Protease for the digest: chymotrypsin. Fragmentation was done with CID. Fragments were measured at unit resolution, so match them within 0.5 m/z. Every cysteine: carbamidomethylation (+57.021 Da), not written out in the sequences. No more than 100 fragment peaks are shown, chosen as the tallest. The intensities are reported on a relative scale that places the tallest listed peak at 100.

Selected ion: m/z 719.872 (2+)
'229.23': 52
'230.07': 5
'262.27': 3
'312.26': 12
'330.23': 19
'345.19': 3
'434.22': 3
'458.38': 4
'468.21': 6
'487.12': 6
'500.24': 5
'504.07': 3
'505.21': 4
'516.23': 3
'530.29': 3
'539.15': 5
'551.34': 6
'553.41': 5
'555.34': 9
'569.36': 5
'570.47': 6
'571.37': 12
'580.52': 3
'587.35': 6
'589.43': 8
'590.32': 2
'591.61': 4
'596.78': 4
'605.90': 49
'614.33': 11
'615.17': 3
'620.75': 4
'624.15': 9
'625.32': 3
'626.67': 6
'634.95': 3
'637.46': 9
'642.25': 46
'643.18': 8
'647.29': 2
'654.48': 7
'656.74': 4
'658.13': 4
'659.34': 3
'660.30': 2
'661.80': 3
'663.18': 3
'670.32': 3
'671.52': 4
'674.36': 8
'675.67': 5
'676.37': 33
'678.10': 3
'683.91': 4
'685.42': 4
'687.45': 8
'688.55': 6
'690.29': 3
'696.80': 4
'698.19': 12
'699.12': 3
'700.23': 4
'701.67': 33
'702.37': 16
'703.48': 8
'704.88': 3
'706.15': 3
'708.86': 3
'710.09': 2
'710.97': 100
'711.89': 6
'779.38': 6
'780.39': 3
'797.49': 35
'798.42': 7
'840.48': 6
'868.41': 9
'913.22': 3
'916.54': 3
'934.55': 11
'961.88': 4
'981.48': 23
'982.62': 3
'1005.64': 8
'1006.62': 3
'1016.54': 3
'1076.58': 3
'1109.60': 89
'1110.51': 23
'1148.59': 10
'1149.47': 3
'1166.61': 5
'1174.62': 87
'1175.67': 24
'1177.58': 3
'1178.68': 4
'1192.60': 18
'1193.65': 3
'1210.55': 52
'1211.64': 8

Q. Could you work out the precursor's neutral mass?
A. 1437.729 Da, found by subtracting 1.00728 from the m/z and multiplying the difference by 2.

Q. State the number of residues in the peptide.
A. Length: 13 residues.

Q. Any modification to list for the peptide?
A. No, none.

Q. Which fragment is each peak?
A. 229.23 y2, 330.23 y3, 458.38 y4, 571.37 y5, 797.49 y7, 934.55 y8, 1005.64 y9, 1076.58 y10, 1177.58 y11, 589.43 y11²⁺, 434.22 b4, 505.21 b5, 642.25 b6, 868.41 b8, 981.48 b9, 1109.60 b10, 555.34 b10²⁺, 1210.55 b11, 605.90 b11²⁺, 312.26 y3-H2O, 553.41 y5-H2O, 916.54 y8-H2O, 345.19 b3-H2O, 487.12 b5-H2O, 1192.60 b11-H2O, 614.33 a6, 710.97 precursor-H2O²⁺, 643.18 b6 13C, 798.42 y7 13C, 982.62 b9 13C, 1006.62 y9 13C, 1110.51 b10 13C, 1211.64 b11 13C

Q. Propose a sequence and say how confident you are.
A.
1. TCTAAHPELKTPL (prob. 99%)